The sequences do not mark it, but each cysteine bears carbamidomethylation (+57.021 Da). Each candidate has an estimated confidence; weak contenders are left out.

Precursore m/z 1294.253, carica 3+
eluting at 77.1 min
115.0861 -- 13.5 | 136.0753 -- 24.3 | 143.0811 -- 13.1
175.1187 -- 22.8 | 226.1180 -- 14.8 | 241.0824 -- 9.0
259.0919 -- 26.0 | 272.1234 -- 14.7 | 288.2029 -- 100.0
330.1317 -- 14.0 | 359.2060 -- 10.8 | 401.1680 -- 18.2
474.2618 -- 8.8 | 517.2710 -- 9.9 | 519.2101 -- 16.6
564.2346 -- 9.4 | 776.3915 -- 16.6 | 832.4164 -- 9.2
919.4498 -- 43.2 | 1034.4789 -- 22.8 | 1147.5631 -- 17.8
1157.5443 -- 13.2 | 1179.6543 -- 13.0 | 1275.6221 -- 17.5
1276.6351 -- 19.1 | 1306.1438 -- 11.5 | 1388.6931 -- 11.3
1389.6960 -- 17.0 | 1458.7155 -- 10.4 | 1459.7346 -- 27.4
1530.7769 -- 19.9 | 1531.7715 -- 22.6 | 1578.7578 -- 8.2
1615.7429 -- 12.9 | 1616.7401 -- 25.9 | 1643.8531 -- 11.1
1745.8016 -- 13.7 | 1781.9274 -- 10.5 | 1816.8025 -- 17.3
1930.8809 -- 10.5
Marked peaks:
175.1187,y1 +R
288.2029,y2 +I
474.2618,y4 +AD
832.4164,y8
919.4498,y9 +S
1034.4789,y10 +D
1147.5631,y11 +L
1275.6221,y12 +Q
1388.6931,y13 +L
1459.7346,y14 +A
1530.7769,y15 +A
1643.8531,y16 +L
143.0811,b2 +AA
272.1234,b3 +E
401.1680,b4 +E
564.2346,b5 +Y
115.0861,a2
241.0824,int. EE-H2O
259.0919,int. EE
330.1317,int. AEE
136.0753,imm Y
1276.6351,y12 13C
1389.6960,y13 13C
1531.7715,y15 13C
Candidates, best first: {"AAEEYYGQDEDTGGQQTEQHLAALQLDSGATEADIR": "90%"}
Modifications: none
Calculated mass: 3879.7307 Da
Bond coverage: 16 of 35
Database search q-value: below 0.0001
Protein: DnaJ domain-containing protein (TGME49_232050, A0A125YZM0)
Residues: 184-219
Protein's organism: Toxoplasma gondii
Measured neutral mass: 3879.737 Da

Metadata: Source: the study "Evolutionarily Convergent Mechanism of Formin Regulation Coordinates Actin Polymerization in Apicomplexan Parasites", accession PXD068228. Sample origin: Toxoplasma gondii ME49. Sample details: strain: ME49; extract: in-gel tryptic digest. The digestion used trypsin. Acquisition was done on Orbitrap Eclipse.